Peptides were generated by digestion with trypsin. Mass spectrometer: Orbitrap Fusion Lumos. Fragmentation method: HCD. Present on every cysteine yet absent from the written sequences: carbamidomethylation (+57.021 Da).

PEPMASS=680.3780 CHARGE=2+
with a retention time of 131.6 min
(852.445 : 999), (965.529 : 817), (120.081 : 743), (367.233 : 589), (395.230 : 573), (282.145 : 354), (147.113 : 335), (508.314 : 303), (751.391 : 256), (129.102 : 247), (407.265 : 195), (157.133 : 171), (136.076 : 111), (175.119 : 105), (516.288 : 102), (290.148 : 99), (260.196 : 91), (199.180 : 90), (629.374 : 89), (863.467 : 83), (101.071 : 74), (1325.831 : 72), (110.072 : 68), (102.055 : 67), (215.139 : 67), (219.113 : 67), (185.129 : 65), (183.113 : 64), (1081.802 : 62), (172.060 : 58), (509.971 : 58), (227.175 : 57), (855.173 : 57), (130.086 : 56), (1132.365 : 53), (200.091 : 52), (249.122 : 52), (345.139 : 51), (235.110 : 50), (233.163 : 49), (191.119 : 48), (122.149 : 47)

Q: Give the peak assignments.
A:
- Imm-Q, 101.071
- Imm-E, 102.055
- Imm-F, 120.081
- y1-H2O, 129.102
- y1-NH3, 130.086
- y1, 147.113
- int AL-CO, 157.133
- a2, 183.113
- int AL, 185.129
- int LL-CO, 199.180
- int LT, 215.139
- int LL, 227.175
- int TF, 249.122
- y2, 260.196
- b3, 282.145
- int TNE, 345.139
- a4, 367.233
- b4, 395.230
- y3, 407.265
- b5, 508.314
- y6, 751.391
- b8, 852.445
- y8, 965.529

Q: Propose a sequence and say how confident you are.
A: (pyro)-QVALLTNETFLK, 99%

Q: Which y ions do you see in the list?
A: y1, y2, y3, y6 and y8.